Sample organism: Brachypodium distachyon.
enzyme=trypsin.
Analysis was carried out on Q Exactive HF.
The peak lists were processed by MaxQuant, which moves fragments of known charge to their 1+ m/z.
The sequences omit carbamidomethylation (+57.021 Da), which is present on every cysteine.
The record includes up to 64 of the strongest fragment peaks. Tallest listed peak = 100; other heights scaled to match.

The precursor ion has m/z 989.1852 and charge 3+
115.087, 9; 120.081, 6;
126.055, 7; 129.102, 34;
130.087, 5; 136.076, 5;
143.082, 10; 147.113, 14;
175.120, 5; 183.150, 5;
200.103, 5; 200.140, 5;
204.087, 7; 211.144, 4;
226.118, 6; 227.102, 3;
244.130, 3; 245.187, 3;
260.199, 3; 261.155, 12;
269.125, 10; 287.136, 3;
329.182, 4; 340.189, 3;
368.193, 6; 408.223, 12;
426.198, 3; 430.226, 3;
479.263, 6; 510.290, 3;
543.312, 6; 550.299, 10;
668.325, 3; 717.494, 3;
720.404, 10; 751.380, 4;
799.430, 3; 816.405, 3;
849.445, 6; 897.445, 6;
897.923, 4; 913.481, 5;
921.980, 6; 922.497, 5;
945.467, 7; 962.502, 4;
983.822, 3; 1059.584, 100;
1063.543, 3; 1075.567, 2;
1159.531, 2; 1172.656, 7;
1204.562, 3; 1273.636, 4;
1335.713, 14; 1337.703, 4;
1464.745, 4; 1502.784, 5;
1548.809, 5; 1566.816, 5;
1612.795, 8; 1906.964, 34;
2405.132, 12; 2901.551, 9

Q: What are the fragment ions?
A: {"147.113": "y1 +K", "261.155": "y2 +N", "408.223": "y3 +F", "479.263": "y4 +A", "550.299": "y5 +A", "720.404": "y7 +GL", "849.445": "y8 +E", "1059.584": "y10 +PI", "1172.656": "y11 +L", "1335.713": "y12 +Y", "1075.567": "y19(2+)", "200.140": "b2 +KA", "329.182": "b3 +E", "945.467": "b8", "751.380": "b13(2+)", "897.445": "b15(2+) +EY", "1906.964": "b16 +L", "129.102": "y1-18", "130.087": "y1-17", "244.130": "y2-17", "426.198": "b4-17", "1566.816": "b14-64", "1612.795": "b14-18", "115.087": "internal AA-28", "143.082": "internal AA", "183.150": "internal LP-28", "211.144": "internal LP", "340.189": "internal PIE", "510.290": "internal PIEGL", "120.081": "immonium F", "136.076": "immonium Y"}

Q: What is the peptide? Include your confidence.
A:
  KAENLM(ox)LEKGENKEYLPIEGLAAFNK	very strong

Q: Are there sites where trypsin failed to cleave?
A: The count is 3, after K1, K9 and K13.